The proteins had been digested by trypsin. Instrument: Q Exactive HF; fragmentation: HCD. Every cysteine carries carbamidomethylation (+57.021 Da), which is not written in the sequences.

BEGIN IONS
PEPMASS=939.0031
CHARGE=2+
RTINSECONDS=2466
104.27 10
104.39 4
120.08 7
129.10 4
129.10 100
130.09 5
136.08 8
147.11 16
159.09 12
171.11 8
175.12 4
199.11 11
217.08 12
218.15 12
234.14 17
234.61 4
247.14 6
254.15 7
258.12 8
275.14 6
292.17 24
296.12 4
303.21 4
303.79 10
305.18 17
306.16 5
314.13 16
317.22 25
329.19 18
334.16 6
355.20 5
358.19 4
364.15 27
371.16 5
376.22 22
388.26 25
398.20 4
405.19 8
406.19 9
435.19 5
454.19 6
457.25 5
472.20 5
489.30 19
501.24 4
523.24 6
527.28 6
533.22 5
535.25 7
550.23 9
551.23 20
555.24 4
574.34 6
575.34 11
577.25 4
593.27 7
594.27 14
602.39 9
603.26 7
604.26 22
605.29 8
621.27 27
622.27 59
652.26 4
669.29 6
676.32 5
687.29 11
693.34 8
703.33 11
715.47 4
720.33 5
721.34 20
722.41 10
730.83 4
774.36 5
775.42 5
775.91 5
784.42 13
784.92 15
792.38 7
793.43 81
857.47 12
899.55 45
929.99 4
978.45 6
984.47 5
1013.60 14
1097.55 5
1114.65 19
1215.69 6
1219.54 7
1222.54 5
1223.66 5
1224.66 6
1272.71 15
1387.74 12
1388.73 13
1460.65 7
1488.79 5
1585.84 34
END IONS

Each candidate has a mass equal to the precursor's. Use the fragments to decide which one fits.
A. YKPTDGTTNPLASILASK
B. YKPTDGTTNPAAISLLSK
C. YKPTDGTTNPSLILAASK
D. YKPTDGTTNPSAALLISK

C
Count the b and y ions that match: 16 for A, 15 for B, 20 for C and 16 for D.

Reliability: high
Ions assigned:
| m/z | ion |
|---|---|
| 129.10 | y1-H2O |
| 130.09 | y1-NH3 |
| 136.08 | immonium Y |
| 147.11 | y1 |
| 234.14 | y2 |
| 275.14 | b2-NH3 |
| 292.17 | b2 |
| 296.12 | internal PTD-H2O |
| 305.18 | y3 |
| 314.13 | internal PTD |
| 371.16 | internal PTDG |
| 376.22 | y4 |
| 472.20 | internal PTDGT |
| 489.30 | y5 |
| 602.39 | y6 |
| 605.29 | b5 |
| 715.47 | y7 |
| 784.42 | y16-H2O++ |
| 784.92 | y16-H2O++ isotope |
| 793.43 | y16++ |
| 857.47 | y17++ |
| 899.55 | y9 |
| 929.99 | prec-H2O++ |
| 978.45 | b9 |
| 1013.60 | y10 |
| 1114.65 | y11 |
| 1215.69 | y12 |
| 1272.71 | y13 |
| 1387.74 | y14 |
| 1388.73 | y14 isotope |
| 1488.79 | y15 |
| 1585.84 | y16 |